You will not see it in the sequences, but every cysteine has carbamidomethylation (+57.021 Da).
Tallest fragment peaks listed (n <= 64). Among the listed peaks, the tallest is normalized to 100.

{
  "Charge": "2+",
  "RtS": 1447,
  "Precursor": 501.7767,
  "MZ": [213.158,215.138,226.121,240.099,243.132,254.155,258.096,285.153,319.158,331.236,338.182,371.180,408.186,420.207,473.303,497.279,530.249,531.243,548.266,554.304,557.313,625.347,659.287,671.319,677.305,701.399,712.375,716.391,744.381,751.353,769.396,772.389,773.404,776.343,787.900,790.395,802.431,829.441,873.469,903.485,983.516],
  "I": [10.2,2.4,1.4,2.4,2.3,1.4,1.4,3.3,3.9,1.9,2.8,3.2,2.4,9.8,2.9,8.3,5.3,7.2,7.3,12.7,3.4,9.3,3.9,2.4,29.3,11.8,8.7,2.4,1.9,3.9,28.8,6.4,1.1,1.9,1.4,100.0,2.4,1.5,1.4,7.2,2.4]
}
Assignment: VIIEQTGDK
P(correct): 0.99
Modified residues: none
Chemical formula: C43H75N11O16
Explained intensity: 60%
Backbone bonds with an ion: 6 of 8
Labelled peaks: 319.16 = y3, 420.21 = y4, 548.27 = y5, 677.31 = y6, 790.40 = y7, 903.49 = y8, 213.16 = b2, 530.25 = y5-H2O, 531.24 = y5-NH3, 659.29 = y6-H2O, 772.39 = y7-H2O, 215.14 = int(IE-CO), 243.13 = int(IE)

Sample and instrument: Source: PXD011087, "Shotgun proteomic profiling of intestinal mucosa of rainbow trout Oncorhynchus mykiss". The sample material stems from Oncorhynchus mykiss. Experimental condition: material: posterior intestinal mucosa; treatment: mock exposure (sterile tryptic soya broth); time: 3 days post exposure; extract: FASP tryptic digest. The proteins underwent trypsin digestion. The data come from TripleTOF 5600.